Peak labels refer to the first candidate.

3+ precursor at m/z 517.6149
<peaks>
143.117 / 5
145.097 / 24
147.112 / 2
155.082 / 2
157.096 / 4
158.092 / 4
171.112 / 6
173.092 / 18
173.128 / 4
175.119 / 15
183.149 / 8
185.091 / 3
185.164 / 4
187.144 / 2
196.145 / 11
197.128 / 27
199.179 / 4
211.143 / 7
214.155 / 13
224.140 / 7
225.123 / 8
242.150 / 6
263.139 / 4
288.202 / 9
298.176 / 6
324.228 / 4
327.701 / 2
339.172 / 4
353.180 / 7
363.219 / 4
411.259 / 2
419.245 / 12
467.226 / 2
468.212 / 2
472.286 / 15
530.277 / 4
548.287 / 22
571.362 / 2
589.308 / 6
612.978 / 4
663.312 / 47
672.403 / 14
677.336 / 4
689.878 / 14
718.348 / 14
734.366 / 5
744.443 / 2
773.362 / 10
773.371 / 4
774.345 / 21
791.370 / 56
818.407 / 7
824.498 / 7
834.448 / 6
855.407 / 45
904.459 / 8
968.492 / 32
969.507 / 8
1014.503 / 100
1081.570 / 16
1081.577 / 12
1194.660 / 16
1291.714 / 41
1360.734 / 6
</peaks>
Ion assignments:
175.119,y1+ +R
589.308,y5+
718.348,y6+ +E
855.407,y7+ +H
968.492,y8+ +L
1081.577,y9+ +I
1194.660,y10+ +I
1291.714,y11+ +P
689.878,y12++ +S
173.092,b2+ +TA
158.092,y1-NH3+
1360.734,y12-H2O+
155.082,b2-H2O+
530.277,b10-NH3++
145.097,a2+
298.176,int SPI
324.228,int PII
411.259,int SPII
Candidate peptides:
  TASPIILHENNVSR - 99%
Calculated mass: 1549.8213 Da; Error: +1.0 ppm; Share of listed intensity explained: 34%; Backbone bonds with an ion: 9 of 13; Source protein: Mediator of RNA polymerase II transcription subunit 1 (MED1, Q15648); Residues: 236-249; Precursor neutral mass: 1549.823 Da; Order taken from the database: T1-A2, N10-S13

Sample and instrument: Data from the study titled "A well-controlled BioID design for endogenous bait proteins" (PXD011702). The sample is from Homo sapiens. Conditions of this sample: strain: HCT116; material: cells; treatment: doxorubicin and biotin; dose: doxorubicin 1 µM; biotin 50 µM; time: 24 h; medium: McCoy's 5A with dialyzed FBS; extract: streptavidin enrichment of biotinylated proteins. Proteolysis was carried out with trypsin. Note that the instrument was Q Exactive. Where isotope peaks gave a fragment's charge, it was converted to its singly charged m/z.